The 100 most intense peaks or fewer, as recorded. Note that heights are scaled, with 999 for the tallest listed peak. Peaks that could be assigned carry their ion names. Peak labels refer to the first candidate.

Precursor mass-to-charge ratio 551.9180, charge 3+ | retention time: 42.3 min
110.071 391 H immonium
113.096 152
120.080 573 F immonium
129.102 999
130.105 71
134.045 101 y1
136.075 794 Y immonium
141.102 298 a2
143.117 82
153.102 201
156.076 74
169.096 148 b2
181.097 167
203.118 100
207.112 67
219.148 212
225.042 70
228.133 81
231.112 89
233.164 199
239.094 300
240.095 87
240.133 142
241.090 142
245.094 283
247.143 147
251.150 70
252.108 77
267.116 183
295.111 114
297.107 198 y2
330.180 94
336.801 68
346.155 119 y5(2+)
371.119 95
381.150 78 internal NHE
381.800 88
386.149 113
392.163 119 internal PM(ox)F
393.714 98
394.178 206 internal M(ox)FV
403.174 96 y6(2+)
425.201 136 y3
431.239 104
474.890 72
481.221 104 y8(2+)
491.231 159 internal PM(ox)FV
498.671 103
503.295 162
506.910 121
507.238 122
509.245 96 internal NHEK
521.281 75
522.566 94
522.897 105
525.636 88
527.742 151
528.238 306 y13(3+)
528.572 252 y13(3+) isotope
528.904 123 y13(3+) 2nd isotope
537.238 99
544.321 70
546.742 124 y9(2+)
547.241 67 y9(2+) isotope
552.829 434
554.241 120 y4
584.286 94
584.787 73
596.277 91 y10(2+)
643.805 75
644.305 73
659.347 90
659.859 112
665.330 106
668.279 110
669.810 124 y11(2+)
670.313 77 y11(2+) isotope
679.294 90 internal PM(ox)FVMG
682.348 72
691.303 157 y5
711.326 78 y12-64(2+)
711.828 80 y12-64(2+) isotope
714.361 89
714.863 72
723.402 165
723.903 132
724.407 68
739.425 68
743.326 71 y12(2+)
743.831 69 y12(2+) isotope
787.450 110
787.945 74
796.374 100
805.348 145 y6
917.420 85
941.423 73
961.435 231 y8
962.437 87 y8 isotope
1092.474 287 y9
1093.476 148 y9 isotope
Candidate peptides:
  APM(ox)FVMGVNHEKYD (firm)
Theoretical neutral mass: 1652.7327 Da | Matched intensity: 43% | Bond coverage: 12 of 13 | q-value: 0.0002 | Protein: Glyceraldehyde-3-phosphate dehydrogenase (GAPDH, P04406) | Residues: 128-141 | Taxon: Homo sapiens | Order taken from the database: G7-V8

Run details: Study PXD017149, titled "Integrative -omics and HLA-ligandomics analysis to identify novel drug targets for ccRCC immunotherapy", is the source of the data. Origin (species): Homo sapiens. Experimental condition: material: tumor tissue; clinical group: clear cell renal cell carcinoma; extract: HLA class II peptides (Tü39 and L243 immunoprecipitation). Digestion protocol: none (no protease). Peptides were fragmented with HCD and the spectra were recorded on LTQ Orbitrap.